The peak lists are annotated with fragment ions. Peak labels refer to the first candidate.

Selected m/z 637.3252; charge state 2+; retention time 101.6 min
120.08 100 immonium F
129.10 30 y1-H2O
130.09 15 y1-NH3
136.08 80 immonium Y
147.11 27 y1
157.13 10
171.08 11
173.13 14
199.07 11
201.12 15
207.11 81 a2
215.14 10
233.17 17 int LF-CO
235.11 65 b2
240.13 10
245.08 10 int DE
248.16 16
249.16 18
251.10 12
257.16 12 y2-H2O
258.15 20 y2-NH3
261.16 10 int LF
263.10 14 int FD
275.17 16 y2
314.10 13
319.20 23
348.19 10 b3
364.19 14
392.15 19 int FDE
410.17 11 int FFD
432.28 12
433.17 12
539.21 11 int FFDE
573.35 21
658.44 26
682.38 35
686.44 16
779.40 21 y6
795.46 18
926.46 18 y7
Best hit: AYLFFDEIQK 0.90
PTMs: none
Calculated mass: 1272.6390 Da
Precursor error: -2.5 ppm
Cleavages seen: 5 of 9
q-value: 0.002
Source protein: ATPase (HMPREF0397_0315, D5RAT0)
Protein positions: 91-100
Species: Fusobacterium nucleatum
Precursor neutral mass: 1272.636 Da

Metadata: The sample under study is from Fusobacterium nucleatum subsp. nucleatum ATCC 23726. Gel band excision with in-gel trypsin digestion, or reduction/alkylation, acetone precipitation, Lys-C/trypsin digestion of total protein; nanoLC-MS/MS on Orbitrap Fusion ETD with EASY-nLC 1000; MaxQuant label-free quantification. The sample: strain: ATCC 23726; material: cells; genome: NZ_CP028109.1. The enzyme used for digestion was trypsin. Measured on Orbitrap Fusion (HCD).